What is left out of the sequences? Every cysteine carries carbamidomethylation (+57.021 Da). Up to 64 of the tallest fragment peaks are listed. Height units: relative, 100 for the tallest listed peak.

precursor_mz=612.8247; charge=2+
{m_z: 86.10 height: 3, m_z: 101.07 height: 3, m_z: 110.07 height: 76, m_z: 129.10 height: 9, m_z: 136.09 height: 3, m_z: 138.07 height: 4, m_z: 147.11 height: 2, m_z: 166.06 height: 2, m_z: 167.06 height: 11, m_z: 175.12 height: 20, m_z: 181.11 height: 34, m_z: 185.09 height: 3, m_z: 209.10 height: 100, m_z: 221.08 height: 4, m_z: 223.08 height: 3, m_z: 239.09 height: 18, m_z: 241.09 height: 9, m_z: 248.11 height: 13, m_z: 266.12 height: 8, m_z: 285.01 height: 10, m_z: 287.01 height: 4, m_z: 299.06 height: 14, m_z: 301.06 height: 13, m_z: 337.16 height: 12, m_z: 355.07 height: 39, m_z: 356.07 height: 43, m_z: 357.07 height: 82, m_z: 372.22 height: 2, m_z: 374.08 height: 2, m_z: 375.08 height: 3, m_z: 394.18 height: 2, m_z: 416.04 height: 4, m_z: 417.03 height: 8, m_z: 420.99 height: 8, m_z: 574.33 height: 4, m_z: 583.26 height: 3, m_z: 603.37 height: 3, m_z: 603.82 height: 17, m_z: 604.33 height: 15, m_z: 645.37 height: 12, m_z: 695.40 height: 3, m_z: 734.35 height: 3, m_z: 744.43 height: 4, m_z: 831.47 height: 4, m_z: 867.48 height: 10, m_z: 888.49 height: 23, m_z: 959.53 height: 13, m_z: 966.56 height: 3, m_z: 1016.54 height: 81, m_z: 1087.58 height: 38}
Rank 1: HAGAGSVAGAVTAR - confident
Calculated mass: 1223.6371 Da; Matched intensity: 57%; Backbone bonds with an ion: 9 of 13; Protein: Precorrin-6X reductase (cobK, Q0RNA6); Location: 259-272; Species: Frankia alni; Measured neutral mass: 1223.635 Da; Order taken from the database: G9-A13
Explained peaks:
b2+ 209.10
y12+ 1016.54
Imm-H 110.07
y13+ 1087.58
a2+ 181.11
y10+ 888.49
y1+ 175.12
prec-H2O++ 603.82
y11+ 959.53
b3-H2O+ 248.11
b4+ 337.16
y7+ 645.37
b3+ 266.12
y8+ 744.43
y6+ 574.33
y9+ 831.47
b5+ 394.18

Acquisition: The sample is from Frankia alni ACN14a. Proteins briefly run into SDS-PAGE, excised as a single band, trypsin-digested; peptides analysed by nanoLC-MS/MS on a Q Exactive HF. Sample details: strain: ACN14a. Proteins were subjected to digestion with trypsin.